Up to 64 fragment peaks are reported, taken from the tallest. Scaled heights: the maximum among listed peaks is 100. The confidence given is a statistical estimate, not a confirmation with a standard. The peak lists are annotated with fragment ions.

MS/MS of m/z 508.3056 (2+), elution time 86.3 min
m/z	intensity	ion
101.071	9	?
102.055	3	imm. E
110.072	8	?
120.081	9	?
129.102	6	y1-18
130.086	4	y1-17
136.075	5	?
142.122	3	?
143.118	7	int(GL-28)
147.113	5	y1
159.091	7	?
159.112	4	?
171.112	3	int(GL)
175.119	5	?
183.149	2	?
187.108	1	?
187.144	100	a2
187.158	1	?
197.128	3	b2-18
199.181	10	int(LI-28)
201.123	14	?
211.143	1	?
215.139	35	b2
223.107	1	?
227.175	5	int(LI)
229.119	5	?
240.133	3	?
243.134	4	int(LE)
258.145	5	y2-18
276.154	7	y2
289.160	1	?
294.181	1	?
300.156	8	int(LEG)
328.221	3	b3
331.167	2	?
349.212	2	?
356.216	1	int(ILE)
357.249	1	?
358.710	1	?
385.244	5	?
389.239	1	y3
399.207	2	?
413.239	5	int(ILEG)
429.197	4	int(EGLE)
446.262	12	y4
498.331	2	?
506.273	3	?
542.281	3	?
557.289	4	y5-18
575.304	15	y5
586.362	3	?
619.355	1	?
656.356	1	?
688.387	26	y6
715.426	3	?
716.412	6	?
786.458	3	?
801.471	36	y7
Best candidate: TLILEGLEK (prob. 0.99)
Theoretical neutral mass: 1014.5961 Da | Bond coverage: 7 of 8 | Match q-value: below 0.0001 | Organism: Homo sapiens | Observed mass: 1014.597 Da

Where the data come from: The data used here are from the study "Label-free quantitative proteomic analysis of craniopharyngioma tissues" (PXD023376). The sample was prepared from Homo sapiens. Sample conditions: material: tumor tissue; clinical group: adamantinomatous craniopharyngioma. Proteins were cut into peptides with trypsin. Tandem mass spectra were obtained on Q Exactive Plus by means of HCD fragmentation.